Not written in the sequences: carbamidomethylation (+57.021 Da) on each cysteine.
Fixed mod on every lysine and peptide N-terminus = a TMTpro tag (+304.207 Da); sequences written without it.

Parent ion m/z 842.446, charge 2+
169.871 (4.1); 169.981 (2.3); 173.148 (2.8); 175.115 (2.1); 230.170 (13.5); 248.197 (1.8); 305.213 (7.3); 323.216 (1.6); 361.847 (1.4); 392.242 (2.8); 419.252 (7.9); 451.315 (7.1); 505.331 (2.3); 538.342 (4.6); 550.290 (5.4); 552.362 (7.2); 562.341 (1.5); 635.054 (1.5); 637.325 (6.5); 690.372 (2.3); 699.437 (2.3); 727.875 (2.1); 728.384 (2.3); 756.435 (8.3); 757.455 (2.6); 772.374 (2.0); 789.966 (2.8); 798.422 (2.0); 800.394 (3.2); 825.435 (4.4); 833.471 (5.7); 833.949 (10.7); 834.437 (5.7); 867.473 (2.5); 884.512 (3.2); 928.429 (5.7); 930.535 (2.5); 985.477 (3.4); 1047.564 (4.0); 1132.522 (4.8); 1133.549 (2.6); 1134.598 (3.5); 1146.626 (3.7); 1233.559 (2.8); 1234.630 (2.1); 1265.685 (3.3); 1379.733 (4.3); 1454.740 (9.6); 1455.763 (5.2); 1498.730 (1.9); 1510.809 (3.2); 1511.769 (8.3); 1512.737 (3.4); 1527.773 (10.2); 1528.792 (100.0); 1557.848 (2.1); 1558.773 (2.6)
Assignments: 305.213 [tag ion], 419.252 [b1], 451.315 [y1], 550.290 [b2], 552.362 [y2], 637.325 [b3], 699.437 [y3], 756.435 [y4], 800.394 [b4], 833.949 [p-NH3^2+], 867.473 [y5-NH3], 884.512 [y5], 928.429 [b5], 985.477 [b6], 1047.564 [y6], 1132.522 [b7], 1134.598 [y7], 1233.559 [b8]
ID: NMSYQGFTK 0.99
PTMs: only the fixed ones
Calculated monoisotopic mass: 1682.8947 Da
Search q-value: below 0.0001
Neutral mass: 1682.877 Da

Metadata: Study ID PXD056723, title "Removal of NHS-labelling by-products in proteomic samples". The study's record names Homo sapiens and Bos taurus. Experimental condition: strain: Expi293; material: cell line tryptic peptides; treatment: Tris quench. The protease used was trypsin. Acquired on Orbitrap Ascend with HCD.